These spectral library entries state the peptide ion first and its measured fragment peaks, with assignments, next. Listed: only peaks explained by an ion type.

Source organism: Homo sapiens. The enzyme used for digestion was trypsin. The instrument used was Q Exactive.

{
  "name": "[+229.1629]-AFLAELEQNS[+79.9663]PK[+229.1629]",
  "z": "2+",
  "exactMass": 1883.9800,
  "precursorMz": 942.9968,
  "mz_values": [894.006,874.522,761.440,632.397,561.360,542.352,473.327,448.275,376.275,301.207,273.212,230.170],
  "intensity_values": [164,126,537,175,389,173,804,494,272,338,295,999],
  "annotation": ["prec-H3PO4++","b6","b5","b4","b3","y3-H3PO4","y2","b2","y1","b1","a1","intact tag"]
}
Confidence in the match: 99%

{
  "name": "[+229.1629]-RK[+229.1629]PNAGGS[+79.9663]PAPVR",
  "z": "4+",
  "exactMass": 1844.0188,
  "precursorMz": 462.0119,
  "mz_values": [722.394,688.911,653.896,653.393,604.866,570.355,561.840,541.845,539.329,533.331,504.821,477.816,469.302,442.275,437.767,437.517,380.572,372.267,371.240,363.754,361.566,354.213,353.229,318.879,274.186,270.168,230.170,186.123,175.119,158.092,112.087],
  "intensity_values": [57,61,58,54,513,98,121,185,324,188,112,77,199,351,102,177,127,57,999,127,131,201,51,95,84,63,209,115,626,102,71],
  "annotation": ["y8-H3PO4","b10-H3PO4++","b9-H3PO4++ isotope","b9-H3PO4++","b8-H3PO4++","b7++","b7-NH3++","b6++","y5","b6-NH3++","b5-NH3++","b4++","b4-NH3++","y4","prec-H3PO4++++ isotope","prec-H3PO4++++","b7+++","b2++","y3","b2-NH3++","b6+++","y3-NH3","y3-H2O","b4+++","y2","y5++","intact tag","y3++","y1","y1-NH3","imm R-NH3"]
}
Confidence in the match: 99%

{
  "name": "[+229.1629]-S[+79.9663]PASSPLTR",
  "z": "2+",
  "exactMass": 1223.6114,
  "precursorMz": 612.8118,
  "mz_values": [828.454,811.427,810.443,731.400,721.306,660.364,641.343,634.279,565.257,563.822,556.310,554.312,486.301,469.275,397.167,369.173,343.160,312.191,294.181,276.165,259.139,230.169,175.118,158.092,157.108,112.087],
  "intensity_values": [920,55,114,185,65,176,170,49,56,311,47,56,188,253,274,109,37,72,41,61,201,999,616,147,36,87],
  "annotation": ["y8","y8-NH3","y8-H2O","y7","b5-H2O","y6","b5-H3PO4","b4-H2O","b3","prec-H3PO4++","y5-NH3","b4-H3PO4","y4","y4-NH3","b1","a1","int PASS","int PLT","int PLT-H2O","y2","y2-NH3","intact tag","y1","y1-NH3","y1-H2O","imm R-NH3"]
}
Confidence in the match: 99%